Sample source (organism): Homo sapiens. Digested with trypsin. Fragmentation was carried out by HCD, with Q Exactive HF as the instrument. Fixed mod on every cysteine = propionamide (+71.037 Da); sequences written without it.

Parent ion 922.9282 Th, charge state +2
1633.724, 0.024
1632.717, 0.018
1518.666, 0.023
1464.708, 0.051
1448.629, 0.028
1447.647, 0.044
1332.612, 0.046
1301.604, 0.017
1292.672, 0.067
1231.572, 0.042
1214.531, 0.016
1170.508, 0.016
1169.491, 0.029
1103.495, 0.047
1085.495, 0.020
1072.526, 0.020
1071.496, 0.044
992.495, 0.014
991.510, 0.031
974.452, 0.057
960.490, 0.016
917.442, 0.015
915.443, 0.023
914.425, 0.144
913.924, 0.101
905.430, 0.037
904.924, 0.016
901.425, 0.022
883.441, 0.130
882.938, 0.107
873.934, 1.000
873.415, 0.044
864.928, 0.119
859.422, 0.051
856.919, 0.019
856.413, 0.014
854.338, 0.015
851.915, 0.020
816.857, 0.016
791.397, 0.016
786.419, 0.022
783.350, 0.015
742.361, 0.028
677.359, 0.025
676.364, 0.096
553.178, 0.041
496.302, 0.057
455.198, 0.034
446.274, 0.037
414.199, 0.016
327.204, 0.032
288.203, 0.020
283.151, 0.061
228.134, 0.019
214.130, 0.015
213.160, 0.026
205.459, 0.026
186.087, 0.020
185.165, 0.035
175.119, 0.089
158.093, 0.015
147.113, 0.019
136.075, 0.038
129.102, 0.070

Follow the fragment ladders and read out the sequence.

The precursor's neutral mass is 1843.842 Da, given m/z 922.9282 and charge 2+.

y ions read from the C-terminal end; the starting point is water plus a proton (19.018):
y1 175.119: +156.101 = R
y2 288.203: +113.084 = L/I
y4 496.302: +208.099 = a gap consistent with A + H
y(n) 873.415: +377.113 = a stretch of undetermined residues
y(n) 974.452: +101.037 = T
y(n) 1231.572: +257.120 = a gap consistent with A + W, or E + K, or E + Q
y(n) 1332.612: +101.040 = T
y(n) 1447.647: +115.035 = D
y(n) 1518.666: +71.019 = A
y(n) 1632.717: +114.051 = N
The gap from the last y ion to the whole peptide (MH+) is 212.13, which corresponds to a stretch of undetermined residues

The b ions, taken from the N-terminus, build up from a proton (1.007):
b2 213.160: +212.153 = a gap consistent with L/I + V
b3 327.204: +114.044 = N
b(n) 742.361: +415.157 = a stretch of undetermined residues
b(n) 1103.495: +361.134 = a stretch of undetermined residues

b 742.361 plus y 1231.572 differs from the neutral mass plus two protons by 128.08 = Q
b 742.361 plus y 974.452 differs from the neutral mass plus two protons by 129.04 = E
b 1103.495 plus y 873.415 differs from the neutral mass plus two protons by 131.05 = M
b 1103.495 plus y 496.302 differs from the neutral mass plus two protons by 246.06 = a gap consistent with D + M

That gives <212.153>NADTQETM<246.06><208.099>LR; these steps do not settle the rest. Mass does not tell L from I, so L stands for either.

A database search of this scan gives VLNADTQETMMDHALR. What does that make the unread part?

The gap of 212.153 is VL, calculated 212.152.
The gap of 246.06 is MD, calculated 246.067.
The gap of 208.099 is HA, calculated 208.096.
Total: 1843.856 Da calculated, 1843.842 Da from the precursor.

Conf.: very likely, 90%
Explained peaks: 158.093 y1-NH3, 175.119 y1, 185.165 a2, 213.160 b2, 288.203 y2, 327.204 b3, 414.199 internal LNAD, 496.302 y4, 742.361 b7, 816.857 y14++, 873.415 y7, 913.924 precursor-H2O++, 914.425 precursor-NH3++, 974.452 y8, 1085.495 b10-H2O, 1103.495 b10, 1214.531 y10-NH3, 1231.572 y10, 1332.612 y11, 1447.647 y12, 1518.666 y13, 1632.717 y14, 1633.724 y14 M+1